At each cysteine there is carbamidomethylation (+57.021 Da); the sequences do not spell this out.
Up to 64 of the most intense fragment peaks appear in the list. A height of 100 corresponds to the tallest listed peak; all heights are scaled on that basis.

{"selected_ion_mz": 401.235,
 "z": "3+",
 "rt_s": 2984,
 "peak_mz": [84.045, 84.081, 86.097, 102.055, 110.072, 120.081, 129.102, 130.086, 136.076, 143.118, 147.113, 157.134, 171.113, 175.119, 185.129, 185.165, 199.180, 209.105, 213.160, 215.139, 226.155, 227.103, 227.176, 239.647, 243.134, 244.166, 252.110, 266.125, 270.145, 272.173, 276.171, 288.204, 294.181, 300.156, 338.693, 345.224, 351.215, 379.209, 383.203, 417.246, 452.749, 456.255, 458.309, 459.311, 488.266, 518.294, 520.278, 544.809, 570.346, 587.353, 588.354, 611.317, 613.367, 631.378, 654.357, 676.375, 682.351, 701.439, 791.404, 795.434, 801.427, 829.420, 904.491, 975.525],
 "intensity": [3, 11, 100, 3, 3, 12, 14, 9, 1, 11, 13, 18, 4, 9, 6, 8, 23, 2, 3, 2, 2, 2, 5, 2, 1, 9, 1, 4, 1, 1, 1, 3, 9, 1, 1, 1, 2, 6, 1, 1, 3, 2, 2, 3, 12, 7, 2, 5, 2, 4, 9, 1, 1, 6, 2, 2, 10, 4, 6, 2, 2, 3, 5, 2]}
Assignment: LLALDRPEFK [99%]
Modified residues: none
Calculated mass: 1200.6867 Da
Backbone bonds with an ion: 8 of 9
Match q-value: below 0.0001
Protein match: HEXXH motif domain-containing protein (MXAN_5173, Q1D1Z7)
Protein's organism: Myxococcus xanthus
Ions assigned: imm E-H2O at 84.045 | imm K-NH3 at 84.081 | imm L/I at 86.097 | imm E at 102.055 | imm F at 120.081 | y1-H2O+ at 129.102 | y1-NH3+ at 130.086 | y1+ at 147.113 | int(LA-CO) at 157.134 | int(LA) at 185.129 | a2+ at 199.180 | int(PE) at 227.103 | b2+ at 227.176 | y2-H2O+ at 276.171 | y2+ at 294.181 | int(ALD) at 300.156 | y5++ at 338.693 | int(RPE) at 383.203 | y7++ at 452.749 | int(ALDR) at 456.255 | y8++ at 488.266 | y4+ at 520.278 | y9++ at 544.809 | y5+ at 676.375 | y6+ at 791.404 | y7+ at 904.491 | y8+ at 975.525

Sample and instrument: Sample source (organism): Myxococcus xanthus DK 1622. Experimental condition: strain: DK1622 derivative. The proteins had been digested by trypsin. Instrument of acquisition: Q Exactive.